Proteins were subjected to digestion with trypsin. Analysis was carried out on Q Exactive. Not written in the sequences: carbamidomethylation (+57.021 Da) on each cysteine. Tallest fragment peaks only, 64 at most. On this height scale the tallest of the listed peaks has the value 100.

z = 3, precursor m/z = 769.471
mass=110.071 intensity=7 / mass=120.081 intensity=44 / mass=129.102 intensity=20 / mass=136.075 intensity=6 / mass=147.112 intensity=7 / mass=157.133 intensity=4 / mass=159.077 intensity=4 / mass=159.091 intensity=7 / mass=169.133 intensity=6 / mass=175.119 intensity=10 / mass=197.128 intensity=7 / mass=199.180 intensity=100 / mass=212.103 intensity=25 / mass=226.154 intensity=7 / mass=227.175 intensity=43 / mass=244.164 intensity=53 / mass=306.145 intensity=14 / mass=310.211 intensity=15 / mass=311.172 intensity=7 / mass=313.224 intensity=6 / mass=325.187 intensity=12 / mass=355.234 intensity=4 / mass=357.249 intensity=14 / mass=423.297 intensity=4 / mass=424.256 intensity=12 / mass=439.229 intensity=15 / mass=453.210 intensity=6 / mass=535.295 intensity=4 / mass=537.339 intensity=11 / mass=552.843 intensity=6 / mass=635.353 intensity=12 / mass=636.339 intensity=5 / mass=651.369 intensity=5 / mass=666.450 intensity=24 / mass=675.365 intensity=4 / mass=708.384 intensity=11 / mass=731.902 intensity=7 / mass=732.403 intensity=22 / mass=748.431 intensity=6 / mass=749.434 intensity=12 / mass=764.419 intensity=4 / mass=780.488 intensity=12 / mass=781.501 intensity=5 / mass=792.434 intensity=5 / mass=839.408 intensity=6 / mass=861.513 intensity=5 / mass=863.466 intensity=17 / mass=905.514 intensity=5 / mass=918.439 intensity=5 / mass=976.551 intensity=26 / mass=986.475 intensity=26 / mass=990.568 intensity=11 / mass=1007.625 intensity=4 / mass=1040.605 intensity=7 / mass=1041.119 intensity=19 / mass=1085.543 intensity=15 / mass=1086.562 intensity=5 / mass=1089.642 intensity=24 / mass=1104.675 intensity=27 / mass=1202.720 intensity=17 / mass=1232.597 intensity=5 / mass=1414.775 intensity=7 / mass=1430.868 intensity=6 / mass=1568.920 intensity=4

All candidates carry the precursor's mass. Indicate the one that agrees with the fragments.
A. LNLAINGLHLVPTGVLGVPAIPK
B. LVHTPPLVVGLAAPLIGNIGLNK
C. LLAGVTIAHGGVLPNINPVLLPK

C.

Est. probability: 99%
Peak identities:
m/z 110.071: immonium H
m/z 129.102: y1-18
m/z 147.112: y1
m/z 169.133: int. PV-28
m/z 197.128: int. PV
m/z 199.180: a2
m/z 212.103: int. PN
m/z 226.154: y2-18
m/z 227.175: b2
m/z 244.164: y2
m/z 310.211: int. VLP
m/z 311.172: int. NPV
m/z 325.187: int. LPN
m/z 355.234: b4
m/z 357.249: y3
m/z 423.297: int. PVLL
m/z 424.256: int. VLPN
m/z 439.229: int. PNIN
m/z 537.339: b6-18
m/z 552.843: y10(2+)
m/z 635.353: int. PNINPV
m/z 666.450: y6
m/z 780.488: y7
m/z 990.568: b11
m/z 1007.625: y9
m/z 1040.605: y21(2+)
m/z 1089.642: b12
m/z 1104.675: y10
m/z 1202.720: b13
m/z 1430.868: y14